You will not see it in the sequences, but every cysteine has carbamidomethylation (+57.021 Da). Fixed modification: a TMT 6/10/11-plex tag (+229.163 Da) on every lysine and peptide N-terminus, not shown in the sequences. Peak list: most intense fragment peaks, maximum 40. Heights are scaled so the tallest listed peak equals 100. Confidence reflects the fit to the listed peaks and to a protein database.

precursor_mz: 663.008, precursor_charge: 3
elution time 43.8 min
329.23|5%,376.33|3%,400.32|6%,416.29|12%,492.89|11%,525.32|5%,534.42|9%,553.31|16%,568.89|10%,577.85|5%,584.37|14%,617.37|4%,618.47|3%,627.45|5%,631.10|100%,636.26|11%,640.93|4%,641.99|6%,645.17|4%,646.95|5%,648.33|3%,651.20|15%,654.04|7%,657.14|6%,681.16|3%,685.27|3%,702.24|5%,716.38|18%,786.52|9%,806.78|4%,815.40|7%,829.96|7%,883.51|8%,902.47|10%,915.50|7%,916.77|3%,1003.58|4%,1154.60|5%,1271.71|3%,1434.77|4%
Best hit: GLPSPSDTTSVYHSPGR, secure
Modified residues: only the fixed ones; Chemical formula: C83[13C]4H136N23[15N]O29; Matched intensity: 51%; Bond coverage: 11 of 16; From protein: Sterol regulatory element-binding protein 1 (SREBF1, P36956); Protein positions: 511-527; Protein's organism: Homo sapiens
Peak annotations:
329.23|5% (y3),376.33|3% (?),400.32|6% (b2),416.29|12% (y4),492.89|11% (b8++),525.32|5% (?),534.42|9% (b9-H2O++),553.31|16% (y5),568.89|10% (?),577.85|5% (b10-H2O++),584.37|14% (b4),617.37|4% (?),618.47|3% (?),627.45|5% (b11-H2O++),631.10|100% (?),636.26|11% (b11++),640.93|4% (?),641.99|6% (?),645.17|4% (?),646.95|5% (?),648.33|3% (?),651.20|15% (?),654.04|7% (y12++),657.14|6% (p-H2O+++),681.16|3% (?),685.27|3% (?),702.24|5% (y13++),716.38|18% (y6),786.52|9% (b13++),806.78|4% (?),815.40|7% (y7),829.96|7% (b14++),883.51|8% (b7),902.47|10% (y8),915.50|7% (?),916.77|3% (?),1003.58|4% (y9),1154.60|5% (b10-H2O),1271.71|3% (b11),1434.77|4% (b12)

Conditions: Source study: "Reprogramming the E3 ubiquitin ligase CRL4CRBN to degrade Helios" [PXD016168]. Species sampled: Homo sapiens. Sample conditions: run type: fraction series; strain: Jurkat; material: cells; health: T-cell acute lymphoblastic leukemia cell line; time: 4 hours; tmt channels: vehicle (DMSO) x3, ALV1 1 µM, ALV2 1 µM; fraction: 10. Enzymatic digestion was performed using trypsin. Instrument: Orbitrap Fusion Lumos, CID. Fragments were measured at unit resolution, so match them within 0.5 m/z.